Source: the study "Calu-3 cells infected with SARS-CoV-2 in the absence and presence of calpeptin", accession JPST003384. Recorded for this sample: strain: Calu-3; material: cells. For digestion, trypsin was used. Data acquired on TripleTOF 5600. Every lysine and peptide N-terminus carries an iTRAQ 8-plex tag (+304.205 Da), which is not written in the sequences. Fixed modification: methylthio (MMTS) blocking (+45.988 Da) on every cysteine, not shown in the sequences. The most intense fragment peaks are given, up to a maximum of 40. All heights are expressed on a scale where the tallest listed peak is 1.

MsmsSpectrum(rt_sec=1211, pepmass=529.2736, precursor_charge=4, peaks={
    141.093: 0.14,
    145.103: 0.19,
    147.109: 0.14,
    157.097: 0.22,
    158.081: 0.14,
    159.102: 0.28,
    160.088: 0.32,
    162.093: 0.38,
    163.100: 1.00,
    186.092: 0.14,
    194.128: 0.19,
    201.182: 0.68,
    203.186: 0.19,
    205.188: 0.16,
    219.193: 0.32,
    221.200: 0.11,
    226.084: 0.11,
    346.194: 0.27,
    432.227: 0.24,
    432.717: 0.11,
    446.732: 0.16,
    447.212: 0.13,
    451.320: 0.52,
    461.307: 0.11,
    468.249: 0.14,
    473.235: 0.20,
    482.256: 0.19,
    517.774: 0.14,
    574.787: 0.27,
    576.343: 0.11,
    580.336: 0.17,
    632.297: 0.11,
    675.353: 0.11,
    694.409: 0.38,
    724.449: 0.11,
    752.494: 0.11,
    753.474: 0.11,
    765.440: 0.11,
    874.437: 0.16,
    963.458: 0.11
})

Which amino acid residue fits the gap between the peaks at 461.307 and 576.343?
Gap 115.036: aspartate (D), residue mass 115.027.

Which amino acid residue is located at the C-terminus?
Lysine, written K.

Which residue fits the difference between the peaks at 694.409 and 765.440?
Measured gap 71.031 versus residue mass 71.037: a match to alanine (A).

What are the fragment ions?
346.194 b3++, 446.732 b5++, 451.320 y1, 461.307 b1, 473.235 b6-H2O++, 574.787 b8++, 576.343 b2, 694.409 y3, 765.440 y4, 874.437 b5-H2O

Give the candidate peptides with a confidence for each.
RDDNSAANNSANEK 0.99

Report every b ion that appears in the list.
b1, b2, b3, b5 and b8.